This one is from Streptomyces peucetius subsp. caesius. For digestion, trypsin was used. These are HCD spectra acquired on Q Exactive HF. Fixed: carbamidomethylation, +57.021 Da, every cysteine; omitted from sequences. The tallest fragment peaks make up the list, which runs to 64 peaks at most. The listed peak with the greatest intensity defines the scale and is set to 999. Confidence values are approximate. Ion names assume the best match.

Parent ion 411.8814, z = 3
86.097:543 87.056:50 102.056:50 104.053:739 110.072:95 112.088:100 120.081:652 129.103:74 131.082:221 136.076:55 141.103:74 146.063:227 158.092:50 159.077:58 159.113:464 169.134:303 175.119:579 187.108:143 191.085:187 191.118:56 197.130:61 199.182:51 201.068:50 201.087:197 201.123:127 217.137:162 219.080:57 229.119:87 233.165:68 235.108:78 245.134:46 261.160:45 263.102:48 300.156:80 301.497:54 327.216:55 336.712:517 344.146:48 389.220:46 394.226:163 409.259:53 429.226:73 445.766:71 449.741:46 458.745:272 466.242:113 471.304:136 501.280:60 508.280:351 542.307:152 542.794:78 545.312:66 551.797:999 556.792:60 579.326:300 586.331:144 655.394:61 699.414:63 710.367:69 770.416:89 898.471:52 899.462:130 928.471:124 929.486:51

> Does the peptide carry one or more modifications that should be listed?
Nope.

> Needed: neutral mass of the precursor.
1232.622 Da; that is (m/z − 1.00728) times 3.

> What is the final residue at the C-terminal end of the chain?
Residue: arginine (R).

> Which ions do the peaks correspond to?
ion	m/z
y1 +R	175.119
y5++	336.712
y6++ +D	394.226
y7++ +E	458.745
y8++ +V	508.280
y9++ +S	551.797
b2 +MS	219.080
y1-NH3	158.092
y4-NH3	542.307
y5-NH3	655.394
y6-NH3	770.416
y7-H2O	898.471
y7-NH3	899.462
y7-H2O++	449.741
y9-H2O++	542.794
b2-H2O	201.068
a2	191.085
internal SV-CO	159.113
internal SV	187.108
internal VE-CO	201.123
internal VE	229.119
internal VED	344.146
imm(L/I)	86.097
imm(E)	102.056
imm(M)	104.053
imm(R-NH3)	112.088

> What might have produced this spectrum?
MSVEDIIRDR
Estimated confidence: almost certain, 99%

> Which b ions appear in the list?
b2.